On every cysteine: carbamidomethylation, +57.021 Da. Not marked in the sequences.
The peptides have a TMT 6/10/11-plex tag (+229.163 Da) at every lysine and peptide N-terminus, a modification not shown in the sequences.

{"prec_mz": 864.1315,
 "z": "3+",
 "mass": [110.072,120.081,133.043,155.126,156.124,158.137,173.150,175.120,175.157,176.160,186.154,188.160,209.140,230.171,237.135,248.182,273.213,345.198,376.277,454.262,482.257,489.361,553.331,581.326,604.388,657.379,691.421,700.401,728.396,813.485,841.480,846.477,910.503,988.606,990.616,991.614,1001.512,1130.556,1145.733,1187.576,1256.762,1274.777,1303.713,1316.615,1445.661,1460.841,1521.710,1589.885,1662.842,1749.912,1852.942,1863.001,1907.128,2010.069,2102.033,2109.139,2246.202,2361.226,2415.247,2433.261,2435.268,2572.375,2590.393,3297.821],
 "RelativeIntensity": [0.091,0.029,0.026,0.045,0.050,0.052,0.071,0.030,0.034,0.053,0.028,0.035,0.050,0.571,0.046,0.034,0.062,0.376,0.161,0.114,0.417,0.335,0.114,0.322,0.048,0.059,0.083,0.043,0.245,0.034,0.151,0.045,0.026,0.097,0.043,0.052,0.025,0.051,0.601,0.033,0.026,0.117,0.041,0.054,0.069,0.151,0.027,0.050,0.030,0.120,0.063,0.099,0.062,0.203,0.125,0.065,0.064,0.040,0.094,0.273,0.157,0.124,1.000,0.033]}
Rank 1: DHVFLCEGEEPKSDLK
Est. probability: 99%
Mods: only the fixed ones; Precursor mass error: +0.4 ppm; Explained intensity: 78%; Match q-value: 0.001; Protein match: Jupiter microtubule associated homolog 2 (JPT2, Q9H910); Location: 113-128; Observed mass: 2589.373 Da; Order taken from the database: P11-K12
Peak identities: 110.072 [imm H], 120.081 [imm F], 133.043 [imm C(cam)], 209.140 [int. HV-CO], 230.171 [intact tag], 237.135 [int. HV], 345.198 [b1], 376.277 [y1], 454.262 [a2], 482.257 [b2], 489.361 [y2], 553.331 [a3], 581.326 [b3], 604.388 [y3], 657.379 [int. PKSD], 691.421 [y4], 700.401 [a4], 728.396 [b4], 813.485 [a5], 841.480 [b5], 1001.512 [b6], 1130.556 [b7], 1145.733 [y6], 1187.576 [b8], 1256.762 [y7-H2O], 1274.777 [y7], 1316.615 [b9], 1445.661 [b10], 1460.841 [y9], 1589.885 [y10], 1749.912 [y11], 1863.001 [y12], 2010.069 [y13], 2102.033 [b14], 2109.139 [y14], 2246.202 [y15], 2590.393 [parent]

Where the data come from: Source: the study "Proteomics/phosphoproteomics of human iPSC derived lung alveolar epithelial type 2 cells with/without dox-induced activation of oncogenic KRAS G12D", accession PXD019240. In terms of species, the sample is from Homo sapiens. Sample details: strain: iPSC line with NKX2-1 GFP and SFTPC tdTomato reporters; material: iPSC-derived alveolar epithelial type 2 cells; genotype: doxycycline-inducible KRAS G12D in AAVS1; extract: whole proteome; tmt mix: doxycycline vs vehicle. Digested with trypsin. The mass spectrometer was Q Exactive HF-X. The peak lists were processed by MaxQuant, which moves fragments of known charge to their 1+ m/z.